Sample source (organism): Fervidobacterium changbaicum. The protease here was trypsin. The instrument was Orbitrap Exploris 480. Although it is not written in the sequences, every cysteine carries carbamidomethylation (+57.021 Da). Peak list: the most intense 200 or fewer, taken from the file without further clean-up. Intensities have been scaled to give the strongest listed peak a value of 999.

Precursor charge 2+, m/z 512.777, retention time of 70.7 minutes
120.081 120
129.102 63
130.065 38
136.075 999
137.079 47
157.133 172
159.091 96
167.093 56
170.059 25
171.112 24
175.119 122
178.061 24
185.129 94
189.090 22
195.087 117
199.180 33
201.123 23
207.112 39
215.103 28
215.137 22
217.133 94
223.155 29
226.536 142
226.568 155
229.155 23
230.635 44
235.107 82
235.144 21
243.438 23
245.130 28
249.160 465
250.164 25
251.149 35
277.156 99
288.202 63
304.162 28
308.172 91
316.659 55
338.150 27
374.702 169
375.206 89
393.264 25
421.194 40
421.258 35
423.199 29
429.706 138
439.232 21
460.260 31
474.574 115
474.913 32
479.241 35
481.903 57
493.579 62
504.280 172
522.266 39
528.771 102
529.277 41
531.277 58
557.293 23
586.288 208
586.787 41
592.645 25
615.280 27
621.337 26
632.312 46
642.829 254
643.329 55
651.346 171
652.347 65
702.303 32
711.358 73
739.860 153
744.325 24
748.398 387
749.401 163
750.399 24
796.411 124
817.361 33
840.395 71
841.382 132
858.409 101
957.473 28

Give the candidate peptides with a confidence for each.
{"YLPFSELR": 0.95}

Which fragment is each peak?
[(120.081, "immonium F"), (136.075, "immonium Y"), (137.079, "immonium Y M+1"), (175.119, "y1"), (207.112, "internal FS-CO"), (217.133, "internal PF-CO"), (235.107, "internal FS"), (245.130, "internal PF"), (249.160, "a2"), (250.164, "a2 M+1"), (277.156, "b2"), (288.202, "y2"), (374.702, "y6++"), (375.206, "y6++ M+1"), (504.280, "y4"), (651.346, "y5"), (652.347, "y5 M+1"), (748.398, "y6"), (749.401, "y6 M+1"), (750.399, "y6 M+2")]

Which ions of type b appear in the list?
b2.

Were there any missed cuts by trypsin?
No missed cleavages.

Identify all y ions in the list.
y1, y2, y4, y5 and y6.

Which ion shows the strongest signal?
You are looking at immonium Y at m/z 136.075, which corresponds to the immonium ion of tyrosine.